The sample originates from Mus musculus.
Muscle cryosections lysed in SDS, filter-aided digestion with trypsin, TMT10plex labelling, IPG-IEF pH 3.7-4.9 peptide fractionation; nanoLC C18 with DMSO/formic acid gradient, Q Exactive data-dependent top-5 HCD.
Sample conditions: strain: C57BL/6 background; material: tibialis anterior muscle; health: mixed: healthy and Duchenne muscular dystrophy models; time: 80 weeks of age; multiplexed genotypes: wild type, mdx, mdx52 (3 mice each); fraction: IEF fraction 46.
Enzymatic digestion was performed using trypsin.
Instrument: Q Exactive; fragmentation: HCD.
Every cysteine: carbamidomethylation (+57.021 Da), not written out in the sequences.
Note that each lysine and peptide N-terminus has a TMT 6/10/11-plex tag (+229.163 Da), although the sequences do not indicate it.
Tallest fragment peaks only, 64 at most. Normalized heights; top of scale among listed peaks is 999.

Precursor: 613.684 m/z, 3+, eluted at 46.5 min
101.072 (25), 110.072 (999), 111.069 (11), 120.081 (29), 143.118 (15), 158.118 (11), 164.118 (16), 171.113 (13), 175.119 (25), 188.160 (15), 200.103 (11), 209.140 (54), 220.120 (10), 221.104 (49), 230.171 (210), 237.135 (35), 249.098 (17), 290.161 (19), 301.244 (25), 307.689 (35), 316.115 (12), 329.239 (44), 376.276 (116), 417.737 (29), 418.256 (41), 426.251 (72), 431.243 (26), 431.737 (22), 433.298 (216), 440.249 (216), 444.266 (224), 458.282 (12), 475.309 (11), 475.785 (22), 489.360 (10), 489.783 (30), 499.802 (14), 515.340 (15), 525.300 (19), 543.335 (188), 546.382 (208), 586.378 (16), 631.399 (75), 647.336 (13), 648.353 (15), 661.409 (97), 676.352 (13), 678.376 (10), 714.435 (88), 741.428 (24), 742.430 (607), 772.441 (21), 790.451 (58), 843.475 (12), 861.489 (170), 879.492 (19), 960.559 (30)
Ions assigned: y1 +K (376.28) | y2 +G (433.30) | y3 +L (546.38) | y4 +D (661.41) | y5 +E (790.45) | y6 +A (861.49) | y6^2+ (431.24) | y7 +V (960.56) | b1 +V (329.24) | b2 +D (444.27) | b3 +V (543.34) | b5 +AQ (742.43) | b6 +H (879.49) | b6^2+ (440.25) | b7^2+ +V (489.78) | b8^2+ +A (525.30) | b10^2+ +ED (647.34) | y5-18 (772.44) | y6-18 (843.48) | b2-18 (426.25) | b6-17^2+ (431.74) | a1 (301.24) | a3 (515.34) | a5 (714.44) | int. VA-28 (143.12) | int. VA (171.11) | int. AQ (200.10) | int. HV-28 (209.14) | int. HV (237.14) | int. AED (316.12) | imm. Q (101.07) | imm. H (110.07) | cleaved tag (230.17)
Best hit: VDVAQHVAEDLGK
Confidence in the match: 99%
PTMs: only the fixed ones | Formula: C75[13C]8H137N19[15N]2O25 | Bonds covered: 11 of 12 | Neutral mass: 1838.030 Da | Stretches of unproven order: A4-Q5